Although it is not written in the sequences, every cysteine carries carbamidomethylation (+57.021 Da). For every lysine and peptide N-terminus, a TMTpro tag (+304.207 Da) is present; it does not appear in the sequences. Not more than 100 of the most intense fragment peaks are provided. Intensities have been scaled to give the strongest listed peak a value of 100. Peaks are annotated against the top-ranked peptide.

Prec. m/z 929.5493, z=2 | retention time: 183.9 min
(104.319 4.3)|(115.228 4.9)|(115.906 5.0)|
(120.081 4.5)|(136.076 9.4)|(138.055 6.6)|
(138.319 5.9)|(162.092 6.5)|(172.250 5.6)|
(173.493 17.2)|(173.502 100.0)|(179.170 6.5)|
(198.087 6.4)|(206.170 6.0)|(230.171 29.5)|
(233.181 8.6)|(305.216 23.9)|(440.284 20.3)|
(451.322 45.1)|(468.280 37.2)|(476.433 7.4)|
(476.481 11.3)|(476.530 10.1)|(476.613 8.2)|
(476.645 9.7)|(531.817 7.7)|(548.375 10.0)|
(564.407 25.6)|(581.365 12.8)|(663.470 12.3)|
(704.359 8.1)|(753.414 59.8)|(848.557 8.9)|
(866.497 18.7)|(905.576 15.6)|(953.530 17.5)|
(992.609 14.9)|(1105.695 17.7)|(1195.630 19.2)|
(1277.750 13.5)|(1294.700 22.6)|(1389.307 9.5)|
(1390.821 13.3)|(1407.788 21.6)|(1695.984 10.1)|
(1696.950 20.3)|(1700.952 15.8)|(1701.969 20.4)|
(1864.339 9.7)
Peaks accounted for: 451.322: y1, 564.407: y2, 663.470: y3, 848.557: y5, 905.576: y6, 992.609: y7, 1105.695: y8, 1277.750: y10, 1390.821: y11, 468.280: b1, 581.365: b2, 753.414: b4, 866.497: b5, 953.530: b6, 1195.630: b9, 1294.700: b10, 1407.788: b11, 440.284: a1, 136.076: imm. Y, 305.216: whole tag
Top hit: YLGDLSGGQVLK (confidence 99%)
Modified residues: only the fixed ones
Elemental formula: C72[13C]14H142N16[15N]4O24
Calculated mass: 1857.0857 Da
Mass error: -0.9 ppm
Share of listed intensity explained: 53%
Bonds covered: 9 of 11
Organism: Mus musculus
Measured neutral mass: 1857.084 Da
Order taken from the database: G3-D4, G8-Q9

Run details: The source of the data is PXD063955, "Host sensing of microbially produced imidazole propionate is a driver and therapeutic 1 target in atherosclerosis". Derived from Mus musculus. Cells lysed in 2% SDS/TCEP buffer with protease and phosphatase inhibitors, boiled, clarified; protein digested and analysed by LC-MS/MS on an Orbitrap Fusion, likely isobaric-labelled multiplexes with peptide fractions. Peptides were generated by digestion with trypsin. MS2 spectra: HCD, acquired on Orbitrap Fusion.